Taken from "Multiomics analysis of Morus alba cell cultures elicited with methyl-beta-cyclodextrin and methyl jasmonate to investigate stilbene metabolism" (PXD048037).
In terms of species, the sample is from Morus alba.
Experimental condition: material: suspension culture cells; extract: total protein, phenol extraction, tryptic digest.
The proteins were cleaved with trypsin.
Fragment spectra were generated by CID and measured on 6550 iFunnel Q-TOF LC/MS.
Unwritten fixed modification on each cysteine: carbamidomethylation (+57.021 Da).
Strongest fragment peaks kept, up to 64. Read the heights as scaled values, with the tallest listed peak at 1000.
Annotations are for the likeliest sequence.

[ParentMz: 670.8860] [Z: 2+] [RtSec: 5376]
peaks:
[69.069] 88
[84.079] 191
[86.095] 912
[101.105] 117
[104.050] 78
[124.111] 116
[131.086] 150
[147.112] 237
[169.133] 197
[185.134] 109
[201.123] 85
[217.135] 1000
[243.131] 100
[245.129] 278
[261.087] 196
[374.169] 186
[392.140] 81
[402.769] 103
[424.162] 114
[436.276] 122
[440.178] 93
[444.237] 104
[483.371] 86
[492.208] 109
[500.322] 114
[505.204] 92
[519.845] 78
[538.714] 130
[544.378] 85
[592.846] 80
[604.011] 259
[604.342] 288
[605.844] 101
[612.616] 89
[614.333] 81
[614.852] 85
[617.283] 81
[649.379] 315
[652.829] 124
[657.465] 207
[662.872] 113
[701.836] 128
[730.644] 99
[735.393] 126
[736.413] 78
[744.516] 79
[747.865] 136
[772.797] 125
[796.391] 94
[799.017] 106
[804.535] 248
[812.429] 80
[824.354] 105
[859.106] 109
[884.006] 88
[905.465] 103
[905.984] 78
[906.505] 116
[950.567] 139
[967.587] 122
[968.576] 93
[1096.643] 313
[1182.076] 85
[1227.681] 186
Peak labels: y1 +K at 147.11 | y4 +K(carb)LI at 544.38 | y5 +I at 657.47 | y6 +F at 804.54 | y6(2+) at 402.77 | y7 +Y at 967.59 | y8 +E at 1096.64 | y9 +M at 1227.68 | y9(2+) at 614.33 | b2 +IM at 245.13 | b3 +E at 374.17 | y7-NH3 at 950.57 | a2 at 217.14 | int ME at 261.09 | int EYF at 440.18 | Imm-L/I at 86.10 | Imm-K at 101.11 | Imm-M at 104.05
Candidate: IMEYFIK(carb)LIK
Confidence in the match: 75%
Runners-up: IMEYFIKLIK(carb) [10%]; something unlisted [15%]
Protein match: Luminal-binding protein 5 (L484_007819, W9RWI9)
Protein positions: 269-278
Precursor neutral mass: 1339.757 Da